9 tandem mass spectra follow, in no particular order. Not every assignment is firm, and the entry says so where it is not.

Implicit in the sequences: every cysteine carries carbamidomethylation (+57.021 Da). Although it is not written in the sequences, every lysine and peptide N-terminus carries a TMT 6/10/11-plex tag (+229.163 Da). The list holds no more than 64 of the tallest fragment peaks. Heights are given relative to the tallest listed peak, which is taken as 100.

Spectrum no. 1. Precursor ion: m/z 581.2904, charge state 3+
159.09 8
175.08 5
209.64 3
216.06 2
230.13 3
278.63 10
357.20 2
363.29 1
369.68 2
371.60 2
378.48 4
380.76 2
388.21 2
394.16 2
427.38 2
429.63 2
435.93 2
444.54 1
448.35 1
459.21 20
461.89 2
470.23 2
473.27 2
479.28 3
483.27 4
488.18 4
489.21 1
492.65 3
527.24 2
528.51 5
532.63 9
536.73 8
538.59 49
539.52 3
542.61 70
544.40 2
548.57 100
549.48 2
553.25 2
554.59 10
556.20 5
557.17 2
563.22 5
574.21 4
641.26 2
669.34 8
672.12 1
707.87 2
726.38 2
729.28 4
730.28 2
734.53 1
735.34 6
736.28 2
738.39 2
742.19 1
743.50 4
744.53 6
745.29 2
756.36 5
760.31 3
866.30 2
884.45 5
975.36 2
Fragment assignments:
159.09  W immonium
175.08  y1
209.64  y3++
278.63  b4++
380.76  y6-H3PO4++
459.21  b3
548.57  precursor-H3PO4+++
556.20  b4
557.17  b4 M+1
574.21  y5-H3PO4
669.34  b5
735.34  b12-H3PO4++
738.39  b6-H2O
756.36  b6
760.31  y6-H3PO4
884.45  b7
Rank 1: ASAPISQWS(ph)SSRR
Assignment confidence: toss-up
Competing matches: ASAPISQWSS(ph)SRR [long shot]; ASAPISQWSSS(ph)RR [long shot]
Species: Homo sapiens; Precursor neutral mass: 1740.849 Da

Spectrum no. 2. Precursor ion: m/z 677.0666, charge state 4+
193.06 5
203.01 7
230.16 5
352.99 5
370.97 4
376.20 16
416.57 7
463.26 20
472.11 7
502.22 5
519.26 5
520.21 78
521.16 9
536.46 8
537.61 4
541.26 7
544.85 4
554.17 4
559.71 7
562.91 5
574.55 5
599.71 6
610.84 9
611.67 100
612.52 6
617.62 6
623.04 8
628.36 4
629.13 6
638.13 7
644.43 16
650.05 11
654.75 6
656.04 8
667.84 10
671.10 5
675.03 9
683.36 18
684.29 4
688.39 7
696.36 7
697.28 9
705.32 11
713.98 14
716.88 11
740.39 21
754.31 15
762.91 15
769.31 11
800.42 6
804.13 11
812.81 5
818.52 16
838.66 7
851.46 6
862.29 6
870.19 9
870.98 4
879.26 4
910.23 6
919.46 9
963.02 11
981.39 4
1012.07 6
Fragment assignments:
376.20  y1
463.26  y2
520.21  y3
521.16  y3 M+1
541.26  b3-H3PO4
554.17  b8-H3PO4++
559.71  b7++
628.36  y10++
683.36  y4
684.29  y4 M+1
697.28  b10++
705.32  b12-H3PO4++
716.88  b11-H2O++
740.39  y5
754.31  b12++
769.31  b13-H3PO4++ or b5-H3PO4
812.81  b14-H3PO4++
818.52  b13++
919.46  b15++
963.02  b17-H3PO4++
981.39  b6
1012.07  b17++
Rank 1: LES(ph)IDNHSSTGGQSDQGYGSK
Assignment confidence: likely
Competing matches: LESIDNHS(ph)STGGQSDQGYGSK [long shot]; LESIDNHSS(ph)TGGQSDQGYGSK [long shot]
Precursor neutral mass: 2704.237 Da

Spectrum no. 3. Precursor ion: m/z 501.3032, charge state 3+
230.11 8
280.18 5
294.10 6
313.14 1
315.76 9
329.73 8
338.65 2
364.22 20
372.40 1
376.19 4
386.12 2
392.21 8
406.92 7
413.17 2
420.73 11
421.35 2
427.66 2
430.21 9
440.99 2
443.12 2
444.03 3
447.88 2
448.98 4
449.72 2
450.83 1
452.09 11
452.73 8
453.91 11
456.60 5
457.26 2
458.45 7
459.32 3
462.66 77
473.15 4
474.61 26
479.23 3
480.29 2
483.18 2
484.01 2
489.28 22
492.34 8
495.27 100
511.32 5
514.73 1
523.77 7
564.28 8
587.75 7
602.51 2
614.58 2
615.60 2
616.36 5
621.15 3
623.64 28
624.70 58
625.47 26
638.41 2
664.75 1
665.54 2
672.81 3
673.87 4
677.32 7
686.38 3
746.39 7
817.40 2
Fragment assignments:
329.73  b2++
364.22  b3-H3PO4++
376.19  y1
420.73  b4-H3PO4++
495.27  precursor-H2O+++
564.28  y3
677.32  y4
746.39  y5-H3PO4
817.40  y6-H3PO4
Rank 1: KAS(ph)ITSK
Assignment confidence: toss-up
Competing matches: KAS(ph)LTSK [long shot]
Precursor neutral mass: 1500.888 Da

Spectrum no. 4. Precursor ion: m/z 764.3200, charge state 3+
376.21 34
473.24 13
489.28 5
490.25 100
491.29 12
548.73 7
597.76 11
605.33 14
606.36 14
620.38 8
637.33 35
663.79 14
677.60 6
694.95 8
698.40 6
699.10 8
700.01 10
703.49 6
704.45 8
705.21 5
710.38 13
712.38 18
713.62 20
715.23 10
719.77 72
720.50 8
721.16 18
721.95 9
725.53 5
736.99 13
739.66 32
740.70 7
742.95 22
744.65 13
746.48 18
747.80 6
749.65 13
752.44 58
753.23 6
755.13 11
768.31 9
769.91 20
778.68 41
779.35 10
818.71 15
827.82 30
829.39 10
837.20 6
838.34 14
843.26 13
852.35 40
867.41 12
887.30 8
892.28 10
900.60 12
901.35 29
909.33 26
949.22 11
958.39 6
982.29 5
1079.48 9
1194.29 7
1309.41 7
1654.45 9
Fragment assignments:
376.21  y1
473.24  y2-NH3
490.25  y2
548.73  b8-H3PO4++
597.76  b8++ or y8-H2O++
605.33  b3
620.38  y3-NH3
637.33  y3
663.79  b10-H3PO4++
721.16  b11-H3PO4++
752.44  y4
768.31  b4
778.68  b12-H3PO4++
818.71  b12-H2O++
827.82  b12++
852.35  b13-H3PO4++
867.41  y5
892.28  b13-H2O++
901.35  b13++
909.33  b14-H3PO4++
949.22  b14-H2O++
958.39  b14++
1079.48  b7 or y7-H2O
1194.29  b8
1309.41  b9
1654.45  b12
Rank 1: VEM(ox)YS(ph)GSDDDDDFNK
Assignment confidence: toss-up
Competing matches: VEM(ox)YSGS(ph)DDDDDFNK [toss-up]
Species: Homo sapiens; Precursor neutral mass: 2289.938 Da

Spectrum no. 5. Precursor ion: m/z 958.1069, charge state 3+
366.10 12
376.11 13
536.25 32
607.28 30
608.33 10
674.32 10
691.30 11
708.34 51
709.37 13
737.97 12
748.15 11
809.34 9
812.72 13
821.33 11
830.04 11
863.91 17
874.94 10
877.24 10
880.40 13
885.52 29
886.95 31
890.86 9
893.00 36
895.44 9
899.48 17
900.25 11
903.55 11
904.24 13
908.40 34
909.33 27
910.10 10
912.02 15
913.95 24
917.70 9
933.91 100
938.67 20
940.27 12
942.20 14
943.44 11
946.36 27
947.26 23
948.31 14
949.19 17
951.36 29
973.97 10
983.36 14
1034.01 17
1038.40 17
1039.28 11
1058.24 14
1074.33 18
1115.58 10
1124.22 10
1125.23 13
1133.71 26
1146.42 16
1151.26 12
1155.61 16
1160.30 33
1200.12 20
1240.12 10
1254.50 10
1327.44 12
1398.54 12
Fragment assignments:
376.11  y1
536.25  y2
607.28  y3
608.33  y3 M+1
708.34  y4
709.37  y4 M+1
737.97  y11++
809.34  b6
821.33  y5
880.40  b7
908.40  y6
951.36  b8
973.97  b18-H2O++
983.36  y18-H3PO4++ or b18++
1034.01  b20-H3PO4++
1038.40  b9
1039.28  b9 M+1
1133.71  b21++
1160.30  b22-H2O++
1200.12  b23-H3PO4++
1240.12  b23-H2O++
1327.44  b12
1398.54  b13
Rank 1: GGSYSQAASSDSAQGS(ph)DVSLTACK
Assignment confidence: likely
Competing matches: GGSYSQAASSDSAQGSDVS(ph)LTACK [long shot]; GGSYSQAASSDS(ph)AQGSDVSLTACK [long shot]
Precursor neutral mass: 2871.299 Da

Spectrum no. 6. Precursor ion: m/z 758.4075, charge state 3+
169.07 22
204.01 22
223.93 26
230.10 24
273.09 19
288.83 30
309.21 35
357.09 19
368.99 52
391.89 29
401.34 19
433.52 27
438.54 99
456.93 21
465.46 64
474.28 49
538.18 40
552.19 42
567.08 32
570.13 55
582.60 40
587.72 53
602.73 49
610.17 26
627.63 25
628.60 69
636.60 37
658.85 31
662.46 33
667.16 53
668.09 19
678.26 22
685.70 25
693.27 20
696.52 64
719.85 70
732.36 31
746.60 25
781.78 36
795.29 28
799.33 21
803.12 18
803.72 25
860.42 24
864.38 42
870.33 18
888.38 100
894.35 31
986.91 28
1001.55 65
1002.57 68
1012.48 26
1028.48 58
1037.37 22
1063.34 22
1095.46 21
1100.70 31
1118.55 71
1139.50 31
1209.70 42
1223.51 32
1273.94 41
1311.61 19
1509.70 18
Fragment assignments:
273.09  a1
309.21  y5++
570.13  y10++
587.72  b10-H3PO4++
636.60  b10++
693.27  b11++
803.72  y15++
860.42  y16++
870.33  y8-H2O
888.38  y8
986.91  y18++
1001.55  y9
1209.70  y11
Rank 1: ASS(ph)LPPTTAHILSALLESR
Assignment confidence: toss-up
Competing matches: AS(ph)SLPPTTAHILSALLESR [toss-up]
Species: Homo sapiens; Precursor neutral mass: 2272.201 Da

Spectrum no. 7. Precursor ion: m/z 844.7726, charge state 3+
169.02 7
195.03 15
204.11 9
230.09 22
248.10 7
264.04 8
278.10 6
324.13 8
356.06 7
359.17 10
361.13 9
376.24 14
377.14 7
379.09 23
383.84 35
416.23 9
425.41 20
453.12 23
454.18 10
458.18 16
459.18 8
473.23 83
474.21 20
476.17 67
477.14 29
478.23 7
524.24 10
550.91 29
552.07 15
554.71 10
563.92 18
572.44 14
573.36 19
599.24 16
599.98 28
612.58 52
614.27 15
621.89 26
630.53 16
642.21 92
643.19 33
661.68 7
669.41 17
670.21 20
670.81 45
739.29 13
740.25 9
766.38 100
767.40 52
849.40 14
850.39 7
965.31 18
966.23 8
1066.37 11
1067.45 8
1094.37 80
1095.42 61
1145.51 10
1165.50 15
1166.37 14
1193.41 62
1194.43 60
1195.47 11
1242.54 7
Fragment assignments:
359.17  b1 or y1-NH3
376.24  y1
383.84  y5++
416.23  b2
425.41  y6-H3PO4++
473.23  y2
474.21  y2 M+1
524.24  y8-H3PO4++
572.44  y3
614.27  a4
621.89  y9++
642.21  b4
643.19  b4 M+1
669.41  y4
670.21  y10++
739.29  b5
766.38  y5
767.40  y5 M+1
849.40  y6-H3PO4
850.39  y6-H3PO4 M+1
965.31  b7
966.23  b7 M+1
1094.37  b8
1095.42  b8 M+1
1145.51  y8
1193.41  b9
1242.54  y9
Rank 1: EGPEPPEEVPPPTT(ph)PPVPK
Assignment confidence: very likely
Competing matches: EGPEPPEEVPPPT(ph)TPPVPK [long shot]
Mods: phosphorylation on T14; Explained intensity: 56%; Species: Homo sapiens; Precursor neutral mass: 2531.296 Da

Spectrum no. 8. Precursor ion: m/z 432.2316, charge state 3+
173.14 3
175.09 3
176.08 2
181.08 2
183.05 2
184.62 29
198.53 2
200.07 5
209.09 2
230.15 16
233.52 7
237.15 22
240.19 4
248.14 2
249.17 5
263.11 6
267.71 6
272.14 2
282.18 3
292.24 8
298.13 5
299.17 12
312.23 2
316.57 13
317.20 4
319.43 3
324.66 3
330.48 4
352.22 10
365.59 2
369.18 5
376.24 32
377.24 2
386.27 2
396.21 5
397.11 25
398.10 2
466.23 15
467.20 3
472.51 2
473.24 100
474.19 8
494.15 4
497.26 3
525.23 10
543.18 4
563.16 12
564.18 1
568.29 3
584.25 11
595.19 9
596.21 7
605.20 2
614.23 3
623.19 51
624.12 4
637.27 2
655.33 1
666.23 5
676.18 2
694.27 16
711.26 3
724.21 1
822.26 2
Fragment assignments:
237.15  y2++
369.18  a1
376.24  y1
377.24  y1 M+1
396.21  b2-H3PO4
397.11  b1
398.10  b1 M+1
466.23  a2
473.24  y2
474.19  y2 M+1
494.15  b2
525.23  b3-H3PO4
584.25  y3-NH3
595.19  a3
605.20  b3-H2O
623.19  b3
624.12  b3 M+1
694.27  b4
822.26  b5
Rank 1: S(ph)PEAQPK
Assignment confidence: near certain
Competing matches: none close
Mods: phosphorylation on S1; Explained intensity: 60%; Species: Homo sapiens; Precursor neutral mass: 1293.673 Da

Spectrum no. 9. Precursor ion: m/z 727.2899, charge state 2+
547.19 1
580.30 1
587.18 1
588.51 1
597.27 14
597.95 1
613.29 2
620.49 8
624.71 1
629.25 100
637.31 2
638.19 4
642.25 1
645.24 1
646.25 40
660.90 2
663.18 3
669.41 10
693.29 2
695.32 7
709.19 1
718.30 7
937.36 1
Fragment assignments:
646.25  y5-NH3
663.18  y5
693.29  b4-H3PO4
718.30  precursor-H2O++
Rank 1: RS(ph)AS(ph)PERM(ox)D
Assignment confidence: near certain
Competing matches: none close
Mods: phosphorylation on S2, phosphorylation on S4 and oxidation on M8; Explained intensity: 24%; Species: Homo sapiens; Precursor neutral mass: 1452.565 Da

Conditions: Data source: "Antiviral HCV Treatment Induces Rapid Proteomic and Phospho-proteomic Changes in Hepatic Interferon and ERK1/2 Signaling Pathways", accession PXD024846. Source organism: Homo sapiens. The study asks how the liver proteome and phosphoproteome change when chronic hepatitis C is treated with direct-acting antivirals. Paired liver biopsies from 8 patients, taken before and immediately after treatment, were TMT-labelled and analysed for global proteins and phosphopeptides. Source instrument: Orbitrap Fusion. Expect fragment mass errors of up to 0.5 m/z.